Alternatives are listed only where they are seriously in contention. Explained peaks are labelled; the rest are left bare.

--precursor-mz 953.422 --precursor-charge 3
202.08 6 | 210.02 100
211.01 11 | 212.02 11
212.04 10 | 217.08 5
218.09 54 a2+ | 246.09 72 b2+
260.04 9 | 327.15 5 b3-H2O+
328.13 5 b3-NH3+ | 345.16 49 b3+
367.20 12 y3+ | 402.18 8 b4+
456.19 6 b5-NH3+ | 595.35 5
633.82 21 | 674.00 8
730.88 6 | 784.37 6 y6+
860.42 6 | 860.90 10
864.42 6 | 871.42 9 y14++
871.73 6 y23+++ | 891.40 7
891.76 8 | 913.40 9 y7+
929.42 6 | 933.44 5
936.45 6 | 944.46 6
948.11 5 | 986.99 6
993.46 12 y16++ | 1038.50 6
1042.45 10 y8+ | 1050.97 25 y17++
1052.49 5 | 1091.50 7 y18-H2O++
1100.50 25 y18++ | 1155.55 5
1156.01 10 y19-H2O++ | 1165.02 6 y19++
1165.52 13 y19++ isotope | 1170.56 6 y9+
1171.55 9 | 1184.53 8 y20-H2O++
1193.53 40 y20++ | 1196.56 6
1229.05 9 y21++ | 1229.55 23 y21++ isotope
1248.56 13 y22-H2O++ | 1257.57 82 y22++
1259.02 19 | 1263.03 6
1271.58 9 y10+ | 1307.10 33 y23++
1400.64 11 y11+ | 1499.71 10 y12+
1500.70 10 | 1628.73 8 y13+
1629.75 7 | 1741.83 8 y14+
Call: NMVGAGEVDEDLEVETKEEC(cam)EKYGK - high
Chemical formula: C118H188N30O48S2
Theoretical neutral mass: 2857.2634 Da
Share of listed intensity explained: 65%
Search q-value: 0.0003
Measured neutral mass: 2857.244 Da
Residues the ladder does not order: N1-M2, E10-D11, C20-K22, Y23-K25

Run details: The study's record names Homo sapiens and Mus musculus. The enzyme used for digestion was trypsin. The mass spectrometer used for acquisition was Q Exactive.